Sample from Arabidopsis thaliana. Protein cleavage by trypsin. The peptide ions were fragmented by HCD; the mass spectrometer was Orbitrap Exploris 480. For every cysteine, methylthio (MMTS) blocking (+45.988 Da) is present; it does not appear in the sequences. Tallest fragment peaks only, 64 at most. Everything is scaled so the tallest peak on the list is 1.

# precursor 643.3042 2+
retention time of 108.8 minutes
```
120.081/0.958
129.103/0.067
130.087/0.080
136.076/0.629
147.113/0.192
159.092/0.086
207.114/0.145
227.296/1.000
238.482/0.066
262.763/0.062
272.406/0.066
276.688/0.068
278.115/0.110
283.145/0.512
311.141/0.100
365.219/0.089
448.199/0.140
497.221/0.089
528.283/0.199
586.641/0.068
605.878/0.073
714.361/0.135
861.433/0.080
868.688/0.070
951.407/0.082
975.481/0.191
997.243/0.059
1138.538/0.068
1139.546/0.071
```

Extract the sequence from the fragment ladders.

Precursor at m/z 643.3042 and 2+, hence neutral mass 1284.594 Da.

We read the y series from the C-terminus, starting from water plus a proton (19.018):
y1 147.113: +128.095 = K
y3 365.219: +218.106 = perhaps A + F (order unknown)
y4 528.283: +163.064 = Y
y5 714.361: +186.078 = W
y6 861.433: +147.072 = F
y7 975.481: +114.048 = N
y8 1138.538: +163.057 = Y
Delta (MH+ - last y): 147.06 = F

The steps fix FYNFWY[218.106]K, where a mass stands for residues that they leave open.

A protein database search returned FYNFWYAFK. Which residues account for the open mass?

The gap of 218.106 is AF, calculated 218.106.
Calculated mass 1284.597 Da; observed 1284.594 Da.

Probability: 99%
Fragment annotation: Imm-F at 120.081, y1-H2O at 129.103, y1-NH3 at 130.087, Imm-Y at 136.076, y1 at 147.113, Imm-W at 159.092, internal YN at 278.115, a2 at 283.145, b2 at 311.141, y3 at 365.219, internal NFW at 448.199, internal FWY at 497.221, y4 at 528.283, y5 at 714.361, y6 at 861.433, y7 at 975.481, y8 at 1138.538, y8 13C at 1139.546